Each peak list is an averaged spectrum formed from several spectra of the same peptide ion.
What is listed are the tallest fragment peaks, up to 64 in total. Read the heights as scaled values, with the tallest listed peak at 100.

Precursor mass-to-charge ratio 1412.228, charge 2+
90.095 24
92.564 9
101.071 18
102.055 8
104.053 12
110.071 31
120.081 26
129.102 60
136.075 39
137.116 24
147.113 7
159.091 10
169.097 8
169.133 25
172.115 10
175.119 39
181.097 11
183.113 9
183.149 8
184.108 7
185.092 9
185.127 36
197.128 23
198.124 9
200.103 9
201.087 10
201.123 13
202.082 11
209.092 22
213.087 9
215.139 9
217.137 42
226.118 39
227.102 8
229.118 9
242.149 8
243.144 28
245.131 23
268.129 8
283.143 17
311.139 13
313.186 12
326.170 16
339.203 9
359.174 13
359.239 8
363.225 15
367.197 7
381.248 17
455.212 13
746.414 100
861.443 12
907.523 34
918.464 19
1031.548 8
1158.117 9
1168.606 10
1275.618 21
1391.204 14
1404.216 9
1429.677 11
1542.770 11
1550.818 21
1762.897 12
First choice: MLNKPVEELNIITC(cam)HLGN(deam)GGSVSAIR
How sure: highly likely
Mods: carbamidomethylation on C14 and deamidation on N18
Chemical formula: C120H203N35O39S2
Calculated monoisotopic mass: 2822.4419 Da
Backbone bonds with an ion: 11 of 25
Fragment annotation: {"175.12": "y1", "359.24": "y3", "746.41": "y8", "861.44": "y9", "918.46": "y10", "1031.55": "y11", "1429.68": "y14", "1542.77": "y15", "245.13": "b2", "359.17": "b3", "1168.61": "b10", "217.14": "a2", "202.08": "internal-GGS", "326.17": "internal-PVE", "455.21": "internal-PVEE", "102.06": "Imm-E", "104.05": "Imm-M", "110.07": "Imm-H"}

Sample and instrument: Organism of origin: Escherichia coli. The technique used to fragment the peptides was HCD.